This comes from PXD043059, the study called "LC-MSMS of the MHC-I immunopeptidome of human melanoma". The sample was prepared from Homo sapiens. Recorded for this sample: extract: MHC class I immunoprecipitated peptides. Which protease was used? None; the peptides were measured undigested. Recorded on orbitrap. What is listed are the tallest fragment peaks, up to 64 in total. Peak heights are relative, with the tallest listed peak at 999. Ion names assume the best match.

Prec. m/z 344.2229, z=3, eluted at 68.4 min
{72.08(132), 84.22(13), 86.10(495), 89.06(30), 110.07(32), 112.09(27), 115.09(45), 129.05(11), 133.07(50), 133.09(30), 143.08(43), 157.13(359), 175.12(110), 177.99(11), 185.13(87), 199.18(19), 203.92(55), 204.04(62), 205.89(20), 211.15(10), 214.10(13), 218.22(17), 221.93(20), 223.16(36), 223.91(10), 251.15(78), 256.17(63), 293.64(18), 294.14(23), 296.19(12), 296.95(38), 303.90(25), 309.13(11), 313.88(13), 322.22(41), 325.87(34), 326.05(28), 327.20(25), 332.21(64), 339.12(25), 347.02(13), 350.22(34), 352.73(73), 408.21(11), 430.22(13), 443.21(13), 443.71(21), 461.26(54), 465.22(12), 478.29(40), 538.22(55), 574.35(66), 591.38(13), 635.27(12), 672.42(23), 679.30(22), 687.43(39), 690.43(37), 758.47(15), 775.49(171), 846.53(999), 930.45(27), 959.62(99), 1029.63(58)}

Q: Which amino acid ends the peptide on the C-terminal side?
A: R, that is, arginine.

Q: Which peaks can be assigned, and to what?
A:
- 175.12: y1
- 478.29: y3
- 591.38: y4
- 296.19: y4²⁺
- 352.73: y5²⁺
- 775.49: y6
- 846.53: y7
- 959.62: y8
- 185.13: b2
- 256.17: b3
- 327.20: b4
- 461.26: y3-NH3
- 574.35: y4-NH3
- 687.43: y5-NH3
- 758.47: y6-NH3
- 157.13: a2
- 115.09: int(AA-CO)
- 143.08: int(AA)
- 86.10: immonium L/I
- 112.09: immonium R-NH3

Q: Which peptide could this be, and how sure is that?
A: ALAALIFRR [99%]

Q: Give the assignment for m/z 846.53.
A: m/z: 846.53 | Ion: y7 | Description: the last 7 residues (AALIFRR), charge 1+

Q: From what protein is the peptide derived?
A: Ubiquitin-conjugating enzyme E2 J1 (UBE2J1, Q9Y385), residues 297 to 305.

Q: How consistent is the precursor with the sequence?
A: Calculated m/z 344.2222 implies an error of +2.1 ppm.